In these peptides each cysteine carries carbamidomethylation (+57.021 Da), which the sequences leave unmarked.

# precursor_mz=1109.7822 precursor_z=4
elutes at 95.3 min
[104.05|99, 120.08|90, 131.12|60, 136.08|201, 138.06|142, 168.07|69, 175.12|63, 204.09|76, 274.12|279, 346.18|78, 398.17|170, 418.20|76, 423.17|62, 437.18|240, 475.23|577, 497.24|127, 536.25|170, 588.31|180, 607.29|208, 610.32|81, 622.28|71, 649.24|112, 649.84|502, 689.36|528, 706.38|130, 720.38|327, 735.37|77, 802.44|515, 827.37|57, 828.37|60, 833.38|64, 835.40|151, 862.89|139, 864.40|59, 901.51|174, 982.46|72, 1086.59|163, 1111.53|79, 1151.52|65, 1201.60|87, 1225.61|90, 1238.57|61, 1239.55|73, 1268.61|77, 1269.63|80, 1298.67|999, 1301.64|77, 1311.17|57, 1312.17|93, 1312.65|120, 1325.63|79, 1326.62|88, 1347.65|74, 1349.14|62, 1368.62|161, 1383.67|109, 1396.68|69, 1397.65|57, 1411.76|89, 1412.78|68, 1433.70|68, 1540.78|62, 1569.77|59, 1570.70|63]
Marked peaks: 104.05 is Imm-M | 120.08 is Imm-F | 136.08 is Imm-Y | 175.12 is y(1) | 274.12 is int. LC | 398.17 is int. PDGQ | 418.20 is y(3) | 423.17 is int. CYV | 437.18 is int. LCY | 475.23 is y(4) | 497.24 is int. PDGQV | 536.25 is int. LCYV | 588.31 is y(5) | 610.32 is int. PDGQVI | 649.84 is y(12)++ | 689.36 is y(6) | 706.38 is y(13)++ | 802.44 is y(7) | 901.51 is y(8) | 1086.59 is y(10) | 1298.67 is y(12) | 1411.76 is y(13) | 1540.78 is y(14)
Leading candidate: KLCYVALDFENEMATAASSSSLEKSYELPDGQVITIGNER 90%
Chemical formula: C191H303N49O68S2
Matched intensity: 60%
Bonds covered: 11 of 39
Precursor neutral mass: 4435.100 Da
Order not shown by the fragments: K1-Y26, P29-D30, G31-Q32, N38-E39

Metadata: This sample is of Homo sapiens origin. Conditions of this sample: extract: K-GG peptide immunoprecipitation; dose: 15 mg protein input. Fragmentation: HCD.